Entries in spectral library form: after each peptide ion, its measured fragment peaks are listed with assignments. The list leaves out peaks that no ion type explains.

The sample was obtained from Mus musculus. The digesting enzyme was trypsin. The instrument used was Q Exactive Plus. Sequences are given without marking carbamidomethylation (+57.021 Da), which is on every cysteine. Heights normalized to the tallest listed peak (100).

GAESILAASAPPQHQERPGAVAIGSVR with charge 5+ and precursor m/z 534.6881
{201.123, 38%} [int(SI)]
{258.109, 3%} [b3]
{327.130, 7%} [b4-H2O]
{345.140, 3%} [b4]
{418.241, 11%} [y4]
{440.213, 7%} [b5-H2O]
{458.223, 3%} [b5]
{492.939, 3%} [y14+++]
{531.326, 4%} [y5]
{541.826, 3%} [y11++]
{553.297, 3%} [b6-H2O]
{567.977, 18%} [y16+++]
{571.307, 3%} [b6]
{600.327, 100%} [y17+++]
{602.359, 3%} [y6]
{606.343, 4%} [y12++]
{624.004, 5%} [y18+++]
{624.342, 6%} [b7-H2O]
{653.018, 4%} [y19+++]
{670.377, 7%} [y13++]
{676.694, 7%} [y20+++]
{700.377, 4%} [y21+++]
{738.905, 16%} [y14++]
{802.932, 6%} [y15++]
{851.462, 38%} [y16++]
{891.484, 3%} [y17-NH3++]
{899.988, 29%} [y17++]
{926.543, 4%} [y10]
{979.017, 3%} [y19++]
Estimated probability: 99%

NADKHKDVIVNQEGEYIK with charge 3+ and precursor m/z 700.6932
{147.113, 31%} [y1]
{158.092, 46%} [a2]
{186.089, 31%} [b2]
{423.263, 31%} [y3]
{446.223, 24%} [b8-NH3++]
{454.734, 48%} [b8++]
{502.762, 18%} [b9-NH3++]
{511.276, 61%} [b9++]
{548.258, 21%} [b5-H2O]
{560.808, 21%} [b10++]
{609.326, 34%} [y5]
{617.832, 19%} [b11++]
{673.354, 16%} [b12-NH3++]
{695.017, 17%} [parent-NH3+++]
{738.363, 25%} [y6]
{836.453, 24%} [y14++]
{839.419, 18%} [b15++]
{891.430, 19%} [b8-NH3]
{908.458, 20%} [b8]
{963.449, 28%} [y8-NH3]
{980.472, 100%} [y8]
{1079.525, 74%} [y9]
Estimated probability: 99%

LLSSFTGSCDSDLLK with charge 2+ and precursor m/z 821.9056
{120.081, 100%} [imm(F)]
{129.102, 44%} [y1-H2O]
{130.087, 32%} [y1-NH3]
{147.113, 40%} [y1]
{199.181, 62%} [a2]
{227.175, 77%} [b2]
{383.229, 17%} [b4-H2O]
{575.341, 19%} [y5]
{656.302, 19%} [y12-H2O++]
{937.439, 18%} [y8]
{994.453, 61%} [y9]
{1095.507, 48%} [y10]
{1242.573, 27%} [y11]
{1329.603, 24%} [y12]
{1416.637, 40%} [y13]
Estimated probability: 99%